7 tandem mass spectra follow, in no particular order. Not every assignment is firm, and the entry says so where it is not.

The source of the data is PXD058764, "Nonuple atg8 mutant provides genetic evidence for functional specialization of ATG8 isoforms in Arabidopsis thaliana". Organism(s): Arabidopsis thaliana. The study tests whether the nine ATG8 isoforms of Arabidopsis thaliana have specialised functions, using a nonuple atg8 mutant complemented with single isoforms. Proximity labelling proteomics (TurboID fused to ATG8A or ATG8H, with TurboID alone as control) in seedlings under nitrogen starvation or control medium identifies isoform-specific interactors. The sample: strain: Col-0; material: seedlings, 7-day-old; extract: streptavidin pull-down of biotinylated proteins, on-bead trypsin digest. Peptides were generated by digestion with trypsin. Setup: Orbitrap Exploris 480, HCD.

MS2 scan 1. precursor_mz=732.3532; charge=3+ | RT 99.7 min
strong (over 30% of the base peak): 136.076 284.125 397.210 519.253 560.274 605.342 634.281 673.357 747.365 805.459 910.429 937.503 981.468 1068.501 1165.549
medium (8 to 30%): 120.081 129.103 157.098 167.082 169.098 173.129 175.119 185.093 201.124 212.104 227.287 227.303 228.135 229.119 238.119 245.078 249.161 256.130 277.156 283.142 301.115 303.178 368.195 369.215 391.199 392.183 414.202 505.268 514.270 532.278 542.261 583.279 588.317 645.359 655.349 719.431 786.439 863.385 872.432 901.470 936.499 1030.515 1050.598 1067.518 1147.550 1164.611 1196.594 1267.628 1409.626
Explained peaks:
| m/z | ion |
|---|---|
| 175.119 | y1 |
| 303.178 | y2 |
| 519.253 | y4 |
| 634.281 | y5 |
| 747.365 | y6 |
| 910.429 | y7 |
| 981.468 | y8 |
| 1068.501 | y9 |
| 1165.549 | y10 |
| 583.279 | y10++ |
| 1409.626 | y12 |
| 169.098 | b2 |
| 284.125 | b3 |
| 397.210 | b4 |
| 560.274 | b5 |
| 673.357 | b6 |
| 786.439 | b7 |
| 901.470 | b8 |
| 1030.515 | b9 |
| 1147.550 | y10-H2O |
| 542.261 | b5-H2O |
| 655.349 | b6-H2O |
| 1196.594 | b11-H2O |
| 1267.628 | b12-H2O |
| 256.130 | a3 |
| 369.215 | a4 |
| 532.278 | a5 |
| 645.359 | a6 |
| 157.098 | internal PS-CO |
| 167.082 | internal PS-H2O |
| 185.093 | internal PS |
| 201.124 | internal DI-CO |
| 229.119 | internal DI |
| 245.078 | internal DE |
| 249.161 | internal IY-CO |
| 277.156 | internal IY |
| 392.183 | internal DIY |
| 505.268 | internal DIYL |
| 136.076 | imm Y |
Proposed sequence: PADIYLIDEPSAYLDSEQR 0.99
PTMs: none | Formula: C97H147N23O35 | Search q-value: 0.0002 | Order not shown by the fragments: P1-A2, S16-E17

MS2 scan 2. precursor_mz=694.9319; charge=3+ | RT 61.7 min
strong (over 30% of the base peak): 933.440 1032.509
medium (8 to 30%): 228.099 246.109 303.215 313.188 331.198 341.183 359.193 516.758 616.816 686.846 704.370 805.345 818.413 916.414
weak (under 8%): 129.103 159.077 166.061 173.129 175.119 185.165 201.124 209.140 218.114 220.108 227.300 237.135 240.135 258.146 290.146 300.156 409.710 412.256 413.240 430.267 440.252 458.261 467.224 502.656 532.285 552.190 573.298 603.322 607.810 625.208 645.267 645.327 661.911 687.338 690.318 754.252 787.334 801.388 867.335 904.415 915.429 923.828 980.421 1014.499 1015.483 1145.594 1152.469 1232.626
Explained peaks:
| m/z | ion |
|---|---|
| 175.119 | y1 |
| 290.146 | y2 |
| 625.208 | y5 |
| 754.252 | y6 |
| 867.335 | y7 |
| 980.421 | y8 |
| 1152.469 | y10 |
| 923.828 | y15++ |
| 661.911 | y16+++ |
| 237.135 | b2 |
| 645.267 | b5 |
| 552.190 | b9++ |
| 209.140 | a2 |
Proposed sequence: VHKEC[Trioxidation]C[Methylthio]HGDLLEC[Methylthio]ADDR 0.40

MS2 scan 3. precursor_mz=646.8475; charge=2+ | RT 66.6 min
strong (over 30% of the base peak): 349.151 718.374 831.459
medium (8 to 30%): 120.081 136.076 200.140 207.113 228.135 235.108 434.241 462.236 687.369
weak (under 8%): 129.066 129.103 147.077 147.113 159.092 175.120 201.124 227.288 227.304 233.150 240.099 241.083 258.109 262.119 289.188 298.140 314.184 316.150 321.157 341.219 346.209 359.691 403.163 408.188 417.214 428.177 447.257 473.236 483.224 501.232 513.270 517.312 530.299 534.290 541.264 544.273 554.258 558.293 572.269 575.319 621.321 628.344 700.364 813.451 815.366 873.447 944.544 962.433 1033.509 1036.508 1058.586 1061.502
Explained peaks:
| m/z | ion |
|---|---|
| 147.113 | y1 |
| 289.188 | y3 |
| 346.209 | y4 |
| 447.257 | y5 |
| 534.290 | y6 |
| 621.321 | y7 |
| 718.374 | y8 |
| 359.691 | y8++ |
| 831.459 | y9 |
| 944.544 | y10 |
| 1058.586 | y11 |
| 235.108 | b2 |
| 349.151 | b3 |
| 462.236 | b4 |
| 575.319 | b5 |
| 129.103 | y1-H2O |
| 200.140 | y2-H2O |
| 201.124 | y2-NH3 |
| 700.364 | y8-H2O |
| 813.451 | y9-H2O |
| 558.293 | b5-NH3 |
| 207.113 | a2 |
| 321.157 | a3 |
| 434.241 | a4 |
| 129.066 | internal GA |
| 228.135 | internal NI |
| 262.119 | internal FN |
| 341.219 | internal NII |
| 501.232 | internal PSSTGA |
| 120.081 | imm F |
Proposed sequence: SFNIIPSSTGAAK 0.99
PTMs: none | Formula: C57H93N15O19 | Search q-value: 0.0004 | Order not shown by the fragments: S1-F2

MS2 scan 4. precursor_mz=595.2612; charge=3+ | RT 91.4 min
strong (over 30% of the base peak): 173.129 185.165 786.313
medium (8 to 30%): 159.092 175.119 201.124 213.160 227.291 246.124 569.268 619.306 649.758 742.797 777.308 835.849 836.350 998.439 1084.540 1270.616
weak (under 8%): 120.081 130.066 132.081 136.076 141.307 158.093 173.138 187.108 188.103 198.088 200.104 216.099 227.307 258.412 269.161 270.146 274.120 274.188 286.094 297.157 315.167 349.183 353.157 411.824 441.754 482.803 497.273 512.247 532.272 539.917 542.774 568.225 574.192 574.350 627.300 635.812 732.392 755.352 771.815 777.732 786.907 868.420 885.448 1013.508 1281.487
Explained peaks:
| m/z | ion |
|---|---|
| 175.119 | y1 |
| 349.183 | y3 |
| 512.247 | y4 |
| 569.268 | y5 |
| 755.352 | y6 |
| 998.439 | y8 |
| 568.225 | y9++ |
| 649.758 | y10++ |
| 742.797 | y11++ |
| 786.313 | y12++ |
| 835.849 | y13++ |
| 213.160 | b2 |
| 158.093 | y1-NH3 |
| 1281.487 | y10-NH3 |
| 777.308 | y12-H2O++ |
| 185.165 | a2 |
| 187.108 | internal VS |
| 246.124 | internal SW-CO |
| 274.120 | internal SW |
| 574.192 | internal SWYD[Cation:Na] |
| 136.076 | imm Y |
| 159.092 | imm W |
| 836.350 | y13++ isotope |
Proposed sequence: LVSWYDNEWGYSSR with a sodium ion in place of a proton (+21.982 Da); the site is not settled 0.90

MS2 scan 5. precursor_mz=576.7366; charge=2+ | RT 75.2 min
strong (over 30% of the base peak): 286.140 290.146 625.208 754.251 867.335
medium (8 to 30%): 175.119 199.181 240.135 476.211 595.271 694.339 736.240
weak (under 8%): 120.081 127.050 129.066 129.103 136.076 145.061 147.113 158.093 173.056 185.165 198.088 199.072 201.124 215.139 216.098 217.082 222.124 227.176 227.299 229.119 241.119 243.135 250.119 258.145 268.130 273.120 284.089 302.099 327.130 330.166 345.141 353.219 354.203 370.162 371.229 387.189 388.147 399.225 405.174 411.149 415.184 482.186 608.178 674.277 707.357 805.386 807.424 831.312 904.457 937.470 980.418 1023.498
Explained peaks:
| m/z | ion |
|---|---|
| 175.119 | y1 |
| 290.146 | y2 |
| 405.174 | y3 |
| 476.211 | y4 |
| 625.208 | y5 |
| 754.251 | y6 |
| 867.335 | y7 |
| 980.418 | y8 |
| 173.056 | b2 |
| 286.140 | b3 |
| 399.225 | b4 |
| 158.093 | y1-NH3 |
| 273.120 | y2-NH3 |
| 388.147 | y3-NH3 |
| 608.178 | y5-NH3 |
| 736.240 | y6-H2O |
| 268.130 | b3-H2O |
| 145.061 | a2 |
| 258.145 | a3 |
| 371.229 | a4 |
| 199.181 | internal LL-CO |
| 201.124 | internal DL-CO |
| 215.139 | internal LE-CO |
| 227.176 | internal LL |
| 229.119 | internal DL |
| 243.135 | internal LE |
| 302.099 | internal ADD |
Proposed sequence: GDLLEC[Methylthio]ADDR 0.99
PTMs: methylthio (MMTS) blocking on C6 | Formula: C44H73N13O19S2 | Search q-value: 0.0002 | Order not shown by the fragments: G1-D2

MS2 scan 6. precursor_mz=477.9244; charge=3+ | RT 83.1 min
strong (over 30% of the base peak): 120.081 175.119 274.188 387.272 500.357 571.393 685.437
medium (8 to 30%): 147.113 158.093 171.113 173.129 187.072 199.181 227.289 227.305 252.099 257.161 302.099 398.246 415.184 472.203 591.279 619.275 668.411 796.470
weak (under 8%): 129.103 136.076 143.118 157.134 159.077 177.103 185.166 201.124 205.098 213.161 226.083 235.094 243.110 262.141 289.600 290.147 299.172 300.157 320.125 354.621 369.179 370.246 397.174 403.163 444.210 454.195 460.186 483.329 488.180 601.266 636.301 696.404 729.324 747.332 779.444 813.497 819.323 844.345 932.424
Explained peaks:
| m/z | ion |
|---|---|
| 175.119 | y1 |
| 274.188 | y2 |
| 387.272 | y3 |
| 500.357 | y4 |
| 571.393 | y5 |
| 685.437 | y6 |
| 813.497 | y7 |
| 171.113 | b2 |
| 300.157 | b3 |
| 415.184 | b4 |
| 472.203 | b5 |
| 619.275 | b6 |
| 747.332 | b7 |
| 158.093 | y1-NH3 |
| 257.161 | y2-NH3 |
| 370.246 | y3-NH3 |
| 483.329 | y4-NH3 |
| 668.411 | y6-NH3 |
| 796.470 | y7-NH3 |
| 397.174 | b4-H2O |
| 454.195 | b5-H2O |
| 601.266 | b6-H2O |
| 729.324 | b7-H2O |
| 844.345 | b8-NH3 |
| 143.118 | a2 |
| 444.210 | a5 |
| 591.279 | a6 |
| 159.077 | internal GE-CO |
| 177.103 | internal GF-CO |
| 185.166 | internal IV-CO |
| 187.072 | internal GE |
| 205.098 | internal GF |
| 213.161 | internal IV |
| 243.110 | internal QN |
| 299.172 | internal NAL |
| 302.099 | internal GED |
| 320.125 | internal DGF |
| 120.081 | imm F |
Proposed sequence: LGEDGFQNALIVR 0.75

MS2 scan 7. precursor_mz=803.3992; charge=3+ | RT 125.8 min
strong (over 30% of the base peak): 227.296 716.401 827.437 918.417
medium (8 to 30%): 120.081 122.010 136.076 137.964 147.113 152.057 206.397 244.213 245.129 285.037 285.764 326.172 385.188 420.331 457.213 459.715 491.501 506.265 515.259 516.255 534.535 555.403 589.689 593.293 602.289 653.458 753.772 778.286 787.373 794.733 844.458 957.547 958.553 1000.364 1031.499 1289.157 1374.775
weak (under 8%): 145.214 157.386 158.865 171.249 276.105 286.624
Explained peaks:
| m/z | ion |
|---|---|
| 147.113 | y1 |
| 506.265 | y4 |
| 716.401 | y6 |
| 844.458 | y7 |
| 957.547 | y8 |
| 245.129 | b2 |
| 515.259 | b5 |
| 787.373 | b9 |
| 918.417 | b10 |
| 1031.499 | b11 |
| 827.437 | y7-NH3 |
| 326.172 | internal PID |
| 457.213 | internal PIDM |
| 120.081 | imm F |
| 958.553 | y8 isotope |
Proposed sequence: PFVNGGASGMLATC[Methylthio]VIQPIDMIK 0.90
PTMs: methylthio (MMTS) blocking on C14 | Formula: C105H174N26O30S4 | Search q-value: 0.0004 | Order not shown by the fragments: P1-F2, V3-G5, G6-G9, A12-V15, P18-I19, D20-I22